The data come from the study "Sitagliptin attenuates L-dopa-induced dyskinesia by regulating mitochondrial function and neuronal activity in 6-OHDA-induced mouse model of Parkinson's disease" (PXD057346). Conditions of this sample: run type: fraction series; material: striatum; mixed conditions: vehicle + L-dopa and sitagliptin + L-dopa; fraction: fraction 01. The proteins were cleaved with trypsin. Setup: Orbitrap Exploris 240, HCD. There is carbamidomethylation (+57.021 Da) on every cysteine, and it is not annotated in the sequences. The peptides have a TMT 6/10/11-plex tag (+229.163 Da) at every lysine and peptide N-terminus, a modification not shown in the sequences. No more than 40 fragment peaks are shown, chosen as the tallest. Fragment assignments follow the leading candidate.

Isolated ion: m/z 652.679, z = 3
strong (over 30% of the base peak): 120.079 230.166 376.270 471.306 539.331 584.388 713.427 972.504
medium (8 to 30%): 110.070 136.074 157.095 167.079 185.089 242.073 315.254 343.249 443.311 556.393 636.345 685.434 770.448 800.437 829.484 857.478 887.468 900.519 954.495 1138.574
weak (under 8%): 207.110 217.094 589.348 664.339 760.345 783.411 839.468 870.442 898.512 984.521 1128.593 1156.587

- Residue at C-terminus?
  Lysine, K.

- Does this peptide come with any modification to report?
  No modification to report.

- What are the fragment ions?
  y1 +K: 376.270
y2 +Y: 539.331
y4 +FN: 800.437
y5 +S: 887.468
y6 +P: 984.521
b1 +L: 343.249
b2 +Q: 471.306
b3 +I: 584.388
b4 +E: 713.427
b5 +G: 770.448
b6 +S: 857.478
b7 +D: 972.504
b9 +PS: 1156.587
y3-NH3: 636.345
y4-NH3: 783.411
y5-NH3: 870.442
b6-H2O: 839.468
b7-H2O: 954.495
b9-H2O: 1138.574
a1: 315.254
a2: 443.311
a3: 556.393
a4: 685.434
a6: 829.484
a9: 1128.593
int PS-CO: 157.095
int PS-H2O: 167.079
int PS: 185.089
immonium F: 120.079
immonium Y: 136.074
tag ion: 230.166

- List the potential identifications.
  1) LQIEGSDPSFNYK | near certain, 99%

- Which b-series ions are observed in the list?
  b1, b2, b3, b4, b5, b6, b7 and b9.